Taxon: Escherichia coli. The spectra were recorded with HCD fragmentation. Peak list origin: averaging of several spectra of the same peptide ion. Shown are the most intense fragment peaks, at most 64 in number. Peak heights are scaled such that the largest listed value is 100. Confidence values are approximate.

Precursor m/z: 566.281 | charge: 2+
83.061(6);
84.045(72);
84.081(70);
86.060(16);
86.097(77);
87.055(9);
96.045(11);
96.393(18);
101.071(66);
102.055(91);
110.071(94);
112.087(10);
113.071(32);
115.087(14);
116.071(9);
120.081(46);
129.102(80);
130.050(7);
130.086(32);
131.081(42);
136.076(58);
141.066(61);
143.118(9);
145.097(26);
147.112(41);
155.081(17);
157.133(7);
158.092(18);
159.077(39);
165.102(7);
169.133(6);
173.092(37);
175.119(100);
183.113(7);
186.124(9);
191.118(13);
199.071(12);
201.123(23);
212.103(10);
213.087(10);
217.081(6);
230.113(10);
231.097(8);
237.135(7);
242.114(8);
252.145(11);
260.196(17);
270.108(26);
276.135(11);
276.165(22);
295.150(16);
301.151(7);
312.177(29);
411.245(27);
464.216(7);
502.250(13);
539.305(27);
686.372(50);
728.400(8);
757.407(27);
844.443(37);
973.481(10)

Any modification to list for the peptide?
No, none.

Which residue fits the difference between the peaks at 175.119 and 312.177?
Observed 137.058, residue mass 137.059, matched to histidine (H).

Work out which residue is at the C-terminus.
R, that is, arginine.

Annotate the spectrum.
m/z 175.119: y1
m/z 312.177: y2
m/z 411.245: y3
m/z 539.305: y4
m/z 686.372: y5
m/z 757.407: y6
m/z 844.443: y7
m/z 973.481: y8
m/z 159.077: b2
m/z 158.092: y1-NH3
m/z 295.150: y2-NH3
m/z 141.066: b2-H2O
m/z 270.108: b3-H2O
m/z 131.081: a2
m/z 84.045: immonium E-H2O
m/z 101.071: immonium Q
m/z 102.055: immonium E
m/z 110.071: immonium H
m/z 112.087: immonium R-NH3
m/z 120.081: immonium F

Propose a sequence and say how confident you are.
#1 GTESAFQVHR: 99%

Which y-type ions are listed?
y1, y2, y3, y4, y5, y6, y7 and y8.